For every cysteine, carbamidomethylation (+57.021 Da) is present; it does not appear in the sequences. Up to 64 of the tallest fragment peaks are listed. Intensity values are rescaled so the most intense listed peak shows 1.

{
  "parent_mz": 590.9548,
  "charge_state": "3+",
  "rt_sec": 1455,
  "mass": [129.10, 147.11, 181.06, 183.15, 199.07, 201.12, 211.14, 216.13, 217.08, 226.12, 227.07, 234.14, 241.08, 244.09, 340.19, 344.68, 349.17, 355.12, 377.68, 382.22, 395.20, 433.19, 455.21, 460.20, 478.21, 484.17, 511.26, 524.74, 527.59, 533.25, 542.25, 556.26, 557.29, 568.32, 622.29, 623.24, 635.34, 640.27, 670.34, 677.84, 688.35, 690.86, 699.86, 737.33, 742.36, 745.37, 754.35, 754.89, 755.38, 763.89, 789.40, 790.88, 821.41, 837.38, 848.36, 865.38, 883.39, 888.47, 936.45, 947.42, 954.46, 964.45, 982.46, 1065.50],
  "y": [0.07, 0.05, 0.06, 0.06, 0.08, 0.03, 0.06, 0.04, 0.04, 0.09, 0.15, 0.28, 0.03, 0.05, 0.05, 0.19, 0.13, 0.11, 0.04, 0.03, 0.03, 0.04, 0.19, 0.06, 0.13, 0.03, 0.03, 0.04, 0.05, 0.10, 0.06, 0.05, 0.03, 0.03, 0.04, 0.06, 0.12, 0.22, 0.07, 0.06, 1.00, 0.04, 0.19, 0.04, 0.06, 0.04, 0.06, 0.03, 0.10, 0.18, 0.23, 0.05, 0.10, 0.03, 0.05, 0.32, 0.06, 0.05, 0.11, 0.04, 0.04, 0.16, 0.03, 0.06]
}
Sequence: EDQERPQVTPLEDSK
Certainty: 0.99
Calculated monoisotopic mass: 1769.8432 Da; Precursor mass error: -0.3 ppm; Explained intensity: 84%; Bonds covered: 12 of 14; Precursor neutral mass: 1769.843 Da; Order taken from the database: P6-Q7, P10-L11
Ions assigned: 147.11 (y1 +K), 234.14 (y2 +S), 349.17 (y3 +D), 478.21 (y4 +E), 688.35 (y6 +PL), 344.68 (y6 2+), 789.40 (y7 +T), 395.20 (y7 2+), 888.47 (y8 +V), 557.29 (y10 2+ +PQ), 635.34 (y11 2+ +R), 699.86 (y12 2+ +E), 763.89 (y13 2+ +Q), 821.41 (y14 2+ +D), 883.39 (b7), 982.46 (b8 +V), 129.10 (y1-H2O), 216.13 (y2-H2O), 460.20 (y4-H2O), 670.34 (y6-H2O), 690.86 (y12-H2O 2+), 754.89 (y13-H2O 2+), 755.38 (y13-NH3 2+), 227.07 (b2-H2O), 355.12 (b3-H2O), 484.17 (b4-H2O), 640.27 (b5-H2O), 737.33 (b6-H2O), 865.38 (b7-H2O), 433.19 (b7-H2O 2+), 964.45 (b8-H2O), 1065.50 (b9-H2O), 533.25 (b9-H2O 2+), 217.08 (a2), 954.46 (a8), 183.15 (internal-PL-CO), 201.12 (internal-VT), 211.14 (internal-PL), 226.12 (internal-PQ), 244.09 (internal-DQ), 340.19 (internal-PLE), 382.22 (internal-RPQ), 455.21 (internal-PLED), 511.26 (internal-QERP), 542.25 (internal-PLEDS)

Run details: Sample conditions: run type: standard. Fragmentation method: HCD. The peptides are synthetic standards.